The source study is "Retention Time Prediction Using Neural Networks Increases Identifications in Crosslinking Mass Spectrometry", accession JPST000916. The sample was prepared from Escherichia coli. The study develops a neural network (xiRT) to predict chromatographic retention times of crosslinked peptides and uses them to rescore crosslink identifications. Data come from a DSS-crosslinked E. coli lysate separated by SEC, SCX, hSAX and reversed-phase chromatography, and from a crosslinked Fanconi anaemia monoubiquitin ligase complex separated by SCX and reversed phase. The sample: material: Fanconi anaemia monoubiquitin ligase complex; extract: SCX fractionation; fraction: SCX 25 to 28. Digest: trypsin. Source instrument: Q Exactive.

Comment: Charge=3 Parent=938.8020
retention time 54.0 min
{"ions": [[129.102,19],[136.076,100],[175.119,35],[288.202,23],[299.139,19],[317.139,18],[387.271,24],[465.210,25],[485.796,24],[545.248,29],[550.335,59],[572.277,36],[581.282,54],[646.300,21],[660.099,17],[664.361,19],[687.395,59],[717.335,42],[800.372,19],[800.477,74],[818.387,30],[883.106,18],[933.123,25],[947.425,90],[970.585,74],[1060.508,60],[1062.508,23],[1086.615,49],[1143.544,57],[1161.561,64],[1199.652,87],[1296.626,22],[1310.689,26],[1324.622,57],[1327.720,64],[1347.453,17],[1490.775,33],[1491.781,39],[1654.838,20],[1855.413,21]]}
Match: C[+57.0215]RIDTATELTYYQNDGILHYVIR (prob. 99%)
Modifications: carbamidomethylation on C1
Share of listed intensity explained: 87%
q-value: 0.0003
Protein's organism: Escherichia coli
Observed mass: 2813.384 Da
Ion assignments: 175.119 -> y(1); 288.202 -> y(2); 387.271 -> y(3); 550.335 -> y(4); 687.395 -> y(5); 800.477 -> y(6); 970.585 -> y(8); 485.796 -> y(8)++; 1199.652 -> y(10); 1327.720 -> y(11); 664.361 -> y(11)++; 1490.775 -> y(12); 317.139 -> b(2); 545.248 -> b(4); 646.300 -> b(5); 717.335 -> b(6); 818.387 -> b(7); 947.425 -> b(8); 1060.508 -> b(9); 1161.561 -> b(10); 581.282 -> b(10)++; 1324.622 -> b(11); 1310.689 -> y(11)-NH3; 800.372 -> b(7)-H2O; 465.210 -> b(8)-H2O++; 1143.544 -> b(10)-H2O; 572.277 -> b(10)-H2O++; 1296.626 -> a(11); 933.123 -> precursor-NH3+++; 136.076 -> imm Y; 1491.781 -> y(12) isotope